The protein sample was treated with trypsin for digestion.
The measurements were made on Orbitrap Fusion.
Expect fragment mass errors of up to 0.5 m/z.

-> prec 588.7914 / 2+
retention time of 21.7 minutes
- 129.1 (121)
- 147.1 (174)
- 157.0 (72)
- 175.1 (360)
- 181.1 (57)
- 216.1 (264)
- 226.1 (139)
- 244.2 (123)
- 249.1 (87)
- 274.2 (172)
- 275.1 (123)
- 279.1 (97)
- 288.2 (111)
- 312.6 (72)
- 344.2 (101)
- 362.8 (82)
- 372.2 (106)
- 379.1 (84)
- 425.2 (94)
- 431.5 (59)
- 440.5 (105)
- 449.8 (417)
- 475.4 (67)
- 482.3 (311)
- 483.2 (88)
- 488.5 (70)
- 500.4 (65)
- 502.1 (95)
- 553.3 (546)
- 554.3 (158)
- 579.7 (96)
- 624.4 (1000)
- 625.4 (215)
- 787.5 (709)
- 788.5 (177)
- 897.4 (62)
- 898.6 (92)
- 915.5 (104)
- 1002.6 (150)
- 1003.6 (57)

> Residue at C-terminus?
R, arginine.

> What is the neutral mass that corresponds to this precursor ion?
Neutral mass: 1175.568 Da; formula: (m/z − 1.00728) × 2.

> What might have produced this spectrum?
SSSQYAAGHLR (high, 99%)

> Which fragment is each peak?
147.1 = a(2), 157.0 = b(2)-18, 175.1 = b(2) or y(1), 244.2 = b(3)-18, 288.2 = y(2), 372.2 = b(4)-18, 425.2 = y(3), 482.3 = y(4), 483.2 = y(4)+i, 502.1 = y(9)(2+) or b(10)(2+), 553.3 = y(5) or b(5), 579.7 = precursor-18(2+), 624.4 = y(6), 625.4 = y(6)+i, 787.5 = y(7), 788.5 = y(7)+i, 897.4 = y(8)-18, 898.6 = y(8)-17, 915.5 = y(8), 1002.6 = y(9), 1003.6 = y(9)+i

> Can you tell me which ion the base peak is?
m/z 624.4 is identified as y(6), representing the last 6 residues (AAGHLR), charge 1+.

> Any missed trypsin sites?
The peptide contains none.